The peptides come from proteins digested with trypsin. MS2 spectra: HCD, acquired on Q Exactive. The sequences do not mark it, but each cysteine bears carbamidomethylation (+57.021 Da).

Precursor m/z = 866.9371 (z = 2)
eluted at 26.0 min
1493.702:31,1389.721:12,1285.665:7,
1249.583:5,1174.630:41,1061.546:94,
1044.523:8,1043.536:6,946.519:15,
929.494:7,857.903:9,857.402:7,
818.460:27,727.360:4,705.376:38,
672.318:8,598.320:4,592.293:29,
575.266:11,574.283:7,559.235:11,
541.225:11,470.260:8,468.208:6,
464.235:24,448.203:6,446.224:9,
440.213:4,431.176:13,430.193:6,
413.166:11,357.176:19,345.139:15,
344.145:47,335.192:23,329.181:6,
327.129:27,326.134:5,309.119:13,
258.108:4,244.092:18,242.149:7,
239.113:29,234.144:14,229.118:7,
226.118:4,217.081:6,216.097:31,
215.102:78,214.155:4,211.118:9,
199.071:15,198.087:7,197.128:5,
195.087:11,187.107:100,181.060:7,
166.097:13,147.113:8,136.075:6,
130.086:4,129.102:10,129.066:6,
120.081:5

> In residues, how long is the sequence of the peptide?
15 residues in total.

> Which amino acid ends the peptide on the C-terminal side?
The residue is lysine (K).

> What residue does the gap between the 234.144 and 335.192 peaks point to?
The gap amounts to 101.048; the matching residue is threonine (T) at residue mass 101.048.

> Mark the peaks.
y1-H2O 129.10
y1-NH3 130.09
y1 147.11
a2 187.11
SQ-H2O internal 198.09
ES-H2O internal 199.07
QI-CO internal 214.16
b2 215.10
SQ internal 216.10
ES internal 217.08
VE internal 229.12
y2 234.14
QI internal 242.15
N(deam)Q internal 244.09
QE internal 258.11
b3-H2O 326.13
ESQ-H2O internal 327.13
SQI internal 329.18
y3 335.19
b3 344.15
ESQ internal 345.14
QIN(deam) internal 357.18
b4-H2O 413.17
b4 431.18
y4-H2O 446.22
y4 464.24
IN(deam)QI internal 470.26
b5-H2O 541.23
b5 559.24
y5-H2O 574.28
y5-NH3 575.27
y5 592.29
b6 672.32
y6 705.38
y7 818.46
y8-NH3 929.49
y8 946.52
y9-H2O 1043.54
y9-NH3 1044.52
y9 1061.55
y10 1174.63
y11-NH3 1285.67
y12 1389.72

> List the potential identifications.
DVESQIN(deam)QILQETSK - confident